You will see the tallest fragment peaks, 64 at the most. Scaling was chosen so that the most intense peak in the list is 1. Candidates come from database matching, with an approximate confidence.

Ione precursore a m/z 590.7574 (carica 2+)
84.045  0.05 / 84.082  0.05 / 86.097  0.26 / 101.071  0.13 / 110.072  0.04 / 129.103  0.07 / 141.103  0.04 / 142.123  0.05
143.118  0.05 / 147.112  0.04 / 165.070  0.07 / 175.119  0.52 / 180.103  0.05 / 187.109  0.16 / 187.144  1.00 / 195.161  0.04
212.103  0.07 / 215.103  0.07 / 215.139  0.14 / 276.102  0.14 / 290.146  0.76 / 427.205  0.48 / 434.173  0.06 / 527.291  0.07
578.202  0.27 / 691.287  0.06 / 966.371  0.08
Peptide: TIM(ox)QLC(triox)HDR
ID confidence: 0.90
Theoretical neutral mass: 1179.5012 Da
Cleavages seen: 6 of 8
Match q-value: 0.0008
From protein: DNA-directed RNA polymerases I, II, and III subunit RPABC1 (POLR2E, P19388)
Location: 16-24
Taxon: Homo sapiens
Residues whose order the peaks leave open: T1-I2, M3-Q4
Peak identities: 187.144 (a2); 290.146 (y2); 175.119 (y1); 427.205 (y3); 578.202 (y4); 86.097 (immonium L/I); 215.139 (b2); 276.102 (int. M(ox)Q); 101.071 (immonium Q); 966.371 (y7); 691.287 (y5); 84.045 (immonium Q-NH3); 110.072 (immonium H)

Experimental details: Source organism: Homo sapiens. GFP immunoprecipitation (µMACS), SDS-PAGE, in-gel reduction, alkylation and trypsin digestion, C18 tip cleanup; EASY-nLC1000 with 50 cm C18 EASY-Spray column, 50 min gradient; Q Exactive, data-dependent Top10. Recorded for this sample: strain: Flp-In T-REx HEK293; material: cell lysate; genotype: stable expression of EGFP-CALCOCO1; treatment: bait: EGFP-CALCOCO1; extract: GFP immunoprecipitate. Digested with trypsin. Spectra were recorded on Q Exactive using HCD fragmentation.